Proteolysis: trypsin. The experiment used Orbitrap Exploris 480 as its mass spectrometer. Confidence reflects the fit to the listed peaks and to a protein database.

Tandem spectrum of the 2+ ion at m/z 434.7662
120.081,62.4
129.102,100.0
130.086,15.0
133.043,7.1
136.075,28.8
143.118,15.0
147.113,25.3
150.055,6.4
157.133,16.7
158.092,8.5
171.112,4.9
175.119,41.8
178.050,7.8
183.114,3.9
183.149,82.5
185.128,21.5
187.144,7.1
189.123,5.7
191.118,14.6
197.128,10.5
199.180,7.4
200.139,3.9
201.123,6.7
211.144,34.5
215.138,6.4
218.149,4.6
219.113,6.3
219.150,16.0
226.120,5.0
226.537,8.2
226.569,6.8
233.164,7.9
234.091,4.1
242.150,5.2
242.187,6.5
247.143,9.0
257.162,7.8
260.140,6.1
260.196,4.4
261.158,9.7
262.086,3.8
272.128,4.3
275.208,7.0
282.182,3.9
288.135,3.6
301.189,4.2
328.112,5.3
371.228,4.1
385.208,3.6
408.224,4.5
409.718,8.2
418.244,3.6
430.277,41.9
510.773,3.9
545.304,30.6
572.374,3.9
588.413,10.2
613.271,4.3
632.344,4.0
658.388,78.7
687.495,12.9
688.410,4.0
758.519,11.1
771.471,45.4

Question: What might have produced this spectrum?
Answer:
1. PLLDGVVR | very high

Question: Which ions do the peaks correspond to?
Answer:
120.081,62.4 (none)
129.102,100.0 (none)
130.086,15.0 (none)
133.043,7.1 (none)
136.075,28.8 (none)
143.118,15.0 (none)
147.113,25.3 (none)
150.055,6.4 (none)
157.133,16.7 (none)
158.092,8.5 (y1-NH3)
171.112,4.9 (none)
175.119,41.8 (y1)
178.050,7.8 (none)
183.114,3.9 (none)
183.149,82.5 (a2)
185.128,21.5 (none)
187.144,7.1 (none)
189.123,5.7 (none)
191.118,14.6 (none)
197.128,10.5 (none)
199.180,7.4 (none)
200.139,3.9 (none)
201.123,6.7 (none)
211.144,34.5 (b2)
215.138,6.4 (none)
218.149,4.6 (none)
219.113,6.3 (none)
219.150,16.0 (none)
226.120,5.0 (none)
226.537,8.2 (none)
226.569,6.8 (none)
233.164,7.9 (none)
234.091,4.1 (none)
242.150,5.2 (none)
242.187,6.5 (none)
247.143,9.0 (none)
257.162,7.8 (y2-NH3)
260.140,6.1 (none)
260.196,4.4 (none)
261.158,9.7 (none)
262.086,3.8 (none)
272.128,4.3 (none)
275.208,7.0 (none)
282.182,3.9 (none)
288.135,3.6 (none)
301.189,4.2 (none)
328.112,5.3 (none)
371.228,4.1 (none)
385.208,3.6 (internal LDGV)
408.224,4.5 (none)
409.718,8.2 (none)
418.244,3.6 (none)
430.277,41.9 (y4)
510.773,3.9 (none)
545.304,30.6 (y5)
572.374,3.9 (none)
588.413,10.2 (none)
613.271,4.3 (none)
632.344,4.0 (none)
658.388,78.7 (y6)
687.495,12.9 (none)
688.410,4.0 (none)
758.519,11.1 (none)
771.471,45.4 (y7)

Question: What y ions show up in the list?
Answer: y1, y4, y5, y6 and y7.

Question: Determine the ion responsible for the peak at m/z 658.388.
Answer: The peak at m/z 658.388 is y6: the last 6 residues (LDGVVR), charge 1+.